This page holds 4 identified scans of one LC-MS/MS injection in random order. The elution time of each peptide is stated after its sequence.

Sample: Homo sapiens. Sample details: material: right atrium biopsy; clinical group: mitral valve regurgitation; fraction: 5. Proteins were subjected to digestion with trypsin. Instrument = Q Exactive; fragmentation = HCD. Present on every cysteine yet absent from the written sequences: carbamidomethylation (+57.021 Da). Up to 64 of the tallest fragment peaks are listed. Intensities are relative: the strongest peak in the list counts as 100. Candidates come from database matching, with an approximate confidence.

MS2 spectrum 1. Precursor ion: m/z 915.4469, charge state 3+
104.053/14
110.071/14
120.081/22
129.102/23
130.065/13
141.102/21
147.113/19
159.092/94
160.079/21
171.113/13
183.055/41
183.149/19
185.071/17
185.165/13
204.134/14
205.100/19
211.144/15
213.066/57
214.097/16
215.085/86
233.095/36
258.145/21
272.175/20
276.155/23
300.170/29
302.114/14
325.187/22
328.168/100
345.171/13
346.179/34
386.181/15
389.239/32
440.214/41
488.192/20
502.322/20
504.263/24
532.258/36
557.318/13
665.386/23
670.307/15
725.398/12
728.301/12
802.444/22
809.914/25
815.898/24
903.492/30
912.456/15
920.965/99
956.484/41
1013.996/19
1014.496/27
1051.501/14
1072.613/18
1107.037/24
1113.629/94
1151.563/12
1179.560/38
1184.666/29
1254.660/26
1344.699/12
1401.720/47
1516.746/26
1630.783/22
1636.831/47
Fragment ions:
328.17 → b_3-H2O
920.97 → y_16++
159.09 → immonium W
1113.63 → y_9
215.09 → b_2-H2O
1401.72 → y_12
440.21 → int PLND
956.48 → y_17++
233.10 → b_2
532.26 → b_4
346.18 → b_3
389.24 → y_3
903.49 → y_7
300.17 → int LW
1184.67 → y_10
1014.50 → y_18++ isotope
1516.75 → y_13
504.26 → a_4
815.90 → y_14++
1107.04 → y_19++
129.10 → y_1-H2O
276.16 → y_2
665.39 → y_5
1630.78 → y_14
802.44 → y_6
325.19 → int PLN
258.15 → y_2-H2O
272.18 → int LW-CO
502.32 → y_4
488.19 → int WWD
183.15 → int PL-CO
205.10 → a_2
1014.00 → y_18++
147.11 → y_1
211.14 → int PL
912.46 → y_16-NH3++
110.07 → immonium H
302.11 → int WD
104.05 → immonium M
557.32 → y_9++
1344.70 → y_11
725.40 → int PITHYI
Proposed sequence: MTLWWDAPLNDGCAPITHYIIEK, secure, 99%
Retention time: 55.1 min

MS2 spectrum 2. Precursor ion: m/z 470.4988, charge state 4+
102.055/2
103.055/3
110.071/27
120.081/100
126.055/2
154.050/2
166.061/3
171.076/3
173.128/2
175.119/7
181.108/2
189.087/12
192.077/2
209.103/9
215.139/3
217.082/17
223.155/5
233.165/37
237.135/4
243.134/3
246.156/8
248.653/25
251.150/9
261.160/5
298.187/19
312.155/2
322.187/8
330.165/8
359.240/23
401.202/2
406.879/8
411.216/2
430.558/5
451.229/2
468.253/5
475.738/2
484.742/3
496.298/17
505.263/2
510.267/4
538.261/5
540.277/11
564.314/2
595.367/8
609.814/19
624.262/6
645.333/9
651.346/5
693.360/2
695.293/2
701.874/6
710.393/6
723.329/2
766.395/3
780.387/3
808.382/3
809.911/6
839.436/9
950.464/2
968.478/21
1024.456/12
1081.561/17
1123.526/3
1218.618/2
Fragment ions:
120.08 → immonium F
233.17 → a_2
110.07 → immonium H
248.65 → y_4++
359.24 → y_3
968.48 → y_8
609.81 → y_10++
298.19 → y_5++
1081.56 → y_9
217.08 → int SE
496.30 → y_4
189.09 → int SE-CO
540.28 → y_14+++
645.33 → y_11++
839.44 → y_7
209.10 → int AH
251.15 → int HL
322.19 → int LAH
406.88 → y_10+++
246.16 → y_2
330.17 → int LSE
595.37 → y_5
175.12 → y_1
701.87 → y_12++
710.39 → y_6
809.91 → y_14++
223.16 → int HL-CO
430.56 → y_11+++
261.16 → b_2
468.25 → y_12+++
237.14 → int VH
215.14 → int EL-CO
484.74 → y_8++
243.13 → int EL
766.40 → y_13++
181.11 → int AH-CO
312.16 → int LSE-H2O
451.23 → int ELAH
475.74 → y_8-H2O++
1218.62 → y_10
411.22 → y_7-H2O++
102.06 → immonium E
693.36 → y_6-NH3
950.46 → y_8-H2O
401.20 → int SELA
Proposed sequence: FLSELAHLEEDVHLAR, secure, 99%
Retention time: 51.4 min

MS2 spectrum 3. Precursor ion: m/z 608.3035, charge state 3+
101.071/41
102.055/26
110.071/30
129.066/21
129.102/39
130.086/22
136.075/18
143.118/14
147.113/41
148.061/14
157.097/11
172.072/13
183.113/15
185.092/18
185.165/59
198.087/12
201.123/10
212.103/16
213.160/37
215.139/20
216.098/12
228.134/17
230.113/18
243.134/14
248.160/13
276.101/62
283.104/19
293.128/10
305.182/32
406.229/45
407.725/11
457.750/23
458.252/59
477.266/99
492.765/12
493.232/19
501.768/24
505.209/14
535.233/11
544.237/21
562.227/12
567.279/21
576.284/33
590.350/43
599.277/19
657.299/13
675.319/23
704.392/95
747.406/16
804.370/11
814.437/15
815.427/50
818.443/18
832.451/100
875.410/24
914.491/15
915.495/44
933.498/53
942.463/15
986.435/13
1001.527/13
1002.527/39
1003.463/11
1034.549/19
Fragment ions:
832.45 → y_8
477.27 → y_5
704.39 → y_7
276.10 → b_3
458.25 → y_9-H2O++
933.50 → y_9
815.43 → y_8-NH3
406.23 → y_4
915.50 → y_9-H2O
590.35 → y_6
101.07 → a_2
147.11 → y_1
129.10 → y_1-H2O
305.18 → y_3
675.32 → b_7
130.09 → y_1-NH3
129.07 → b_2
1034.55 → y_10
230.11 → int QT
228.13 → int LN
212.10 → b_3-CH4SO
814.44 → y_8-H2O
505.21 → b_5
657.30 → b_7-H2O
248.16 → y_2
562.23 → b_6
216.10 → int NT
198.09 → int NT-H2O
407.73 → y_8-H2O++
Proposed sequence: GAM(+15.99)QTGLNTTQNIATGTK, secure, 99%
Retention time: 22.8 min

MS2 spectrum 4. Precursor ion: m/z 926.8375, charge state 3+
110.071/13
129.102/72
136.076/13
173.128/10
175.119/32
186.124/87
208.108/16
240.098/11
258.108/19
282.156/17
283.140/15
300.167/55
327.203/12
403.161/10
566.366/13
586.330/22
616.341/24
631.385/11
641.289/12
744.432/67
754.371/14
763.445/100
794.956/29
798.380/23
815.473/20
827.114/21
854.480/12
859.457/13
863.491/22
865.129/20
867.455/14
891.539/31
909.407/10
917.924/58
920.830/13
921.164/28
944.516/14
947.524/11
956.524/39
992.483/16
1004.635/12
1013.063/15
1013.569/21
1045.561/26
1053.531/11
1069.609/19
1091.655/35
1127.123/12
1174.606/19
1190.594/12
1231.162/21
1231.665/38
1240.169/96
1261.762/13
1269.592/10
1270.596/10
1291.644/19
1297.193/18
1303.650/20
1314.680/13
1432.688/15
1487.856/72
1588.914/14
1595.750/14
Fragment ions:
763.45 → y_6
1240.17 → y_21++
186.12 → b_2
1487.86 → y_13
744.43 → y_13++
300.17 → b_3
956.52 → y_16++
1231.67 → y_21-NH3++
1091.66 → y_9
175.12 → y_1
891.54 → y_7
794.96 → y_14++
921.16 → precursor-NH3+++
863.49 → y_15++
827.11 → y_21+++
1231.16 → y_21-H2O++
1013.57 → y_17++ isotope
865.13 → y_22+++
1291.64 → b_11
1069.61 → y_18++
1297.19 → y_22++
282.16 → b_3-H2O
283.14 → b_3-NH3
1013.06 → y_17++
867.46 → b_8
754.37 → b_7
1588.91 → y_14
110.07 → immonium H
920.83 → precursor-H2O+++
1261.76 → y_11
136.08 → immonium Y
1127.12 → y_19++
1190.59 → b_10
641.29 → b_6
854.48 → y_15-H2O++
947.52 → y_16-H2O++
631.39 → y_11++
1053.53 → b_9
Proposed sequence: GKNPEDLIWHTPEGISIKPLYSKR, secure, 99%
Another precursor seems to contribute: EQYEEETEAKAELQR (2+), giving b_2 258.11, y_5 616.34, y_7 815.47, y_8 944.52, y_9 1045.56, y_10 1174.61, y_11 1303.65, y_12 1432.69, y_13 1595.75
Retention time: 43.5 min